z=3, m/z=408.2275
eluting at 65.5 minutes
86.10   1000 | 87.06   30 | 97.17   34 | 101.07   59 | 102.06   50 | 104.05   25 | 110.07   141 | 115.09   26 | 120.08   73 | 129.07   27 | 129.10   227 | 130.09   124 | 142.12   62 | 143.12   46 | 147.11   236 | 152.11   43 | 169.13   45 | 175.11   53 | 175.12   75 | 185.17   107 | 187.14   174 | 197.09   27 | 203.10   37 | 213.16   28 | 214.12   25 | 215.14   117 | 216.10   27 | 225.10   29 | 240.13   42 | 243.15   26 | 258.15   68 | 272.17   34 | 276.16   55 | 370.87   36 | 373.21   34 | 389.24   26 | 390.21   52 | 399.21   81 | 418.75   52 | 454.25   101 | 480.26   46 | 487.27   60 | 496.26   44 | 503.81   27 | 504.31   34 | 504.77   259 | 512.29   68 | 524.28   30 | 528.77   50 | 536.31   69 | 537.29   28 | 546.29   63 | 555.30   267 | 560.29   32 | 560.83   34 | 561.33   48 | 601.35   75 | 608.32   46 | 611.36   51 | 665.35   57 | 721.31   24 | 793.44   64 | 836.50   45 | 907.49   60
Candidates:
1. LTTNKEFLEK [high]
Modifications: none
Theoretical neutral mass: 1221.6605 Da
Precursor mass error: +0.1 ppm
Backbone bonds with an ion: 9 of 9
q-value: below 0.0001
Measured neutral mass: 1221.661 Da
Fragment assignments:
86.10: immonium L/I
87.06: immonium N
102.06: immonium E
120.08: immonium F
129.10: y(1)-H2O+
130.09: y(1)-NH3+
147.11: y(1)+
175.11: internal-TT-CO
187.14: a(2)+
203.10: internal-TT
215.14: b(2)+
216.10: internal-TN
243.15: internal-NK
258.15: y(2)-H2O+
276.16: y(2)+
389.24: y(3)+
454.25: y(7)++
496.26: y(8)-NH3++
504.77: y(8)++
536.31: y(4)+
546.29: y(9)-H2O++
555.30: y(9)++
665.35: y(5)+
793.44: y(6)+
907.49: y(7)+

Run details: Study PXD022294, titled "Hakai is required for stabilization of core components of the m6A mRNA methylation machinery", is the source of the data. The sample analysed here came from Drosophila melanogaster. Peptides were generated by digestion with trypsin. For these measurements the instrument was Q Exactive Plus and fragmentation was done by HCD.